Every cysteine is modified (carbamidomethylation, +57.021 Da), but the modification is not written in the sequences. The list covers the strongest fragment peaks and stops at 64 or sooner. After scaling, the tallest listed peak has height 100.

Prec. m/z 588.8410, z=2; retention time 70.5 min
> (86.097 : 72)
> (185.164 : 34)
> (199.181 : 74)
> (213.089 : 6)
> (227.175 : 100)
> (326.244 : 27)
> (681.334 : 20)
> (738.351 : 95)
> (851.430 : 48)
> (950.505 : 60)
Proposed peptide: IIVLGGTGYAGR
Certainty: highly likely, 90%
Modifications: none; Formula: C53H89N15O15; Calculated mass: 1175.6663 Da; Explained intensity: 92%; Bonds covered: 4 of 11; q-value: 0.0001; Neutral mass: 1175.667 Da
Labelled peaks:
> (86.097 : 72) = imm L/I
> (185.164 : 34) = unknown
> (199.181 : 74) = a2
> (213.089 : 6) = unknown
> (227.175 : 100) = b2
> (326.244 : 27) = b3
> (681.334 : 20) = y7
> (738.351 : 95) = y8
> (851.430 : 48) = y9
> (950.505 : 60) = y10

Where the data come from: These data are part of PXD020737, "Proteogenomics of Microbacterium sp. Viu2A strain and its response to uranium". Origin (species): Microbacterium sp. Experimental condition: strain: Viu2A. Digestion: trypsin. The spectra were recorded on Q Exactive HF.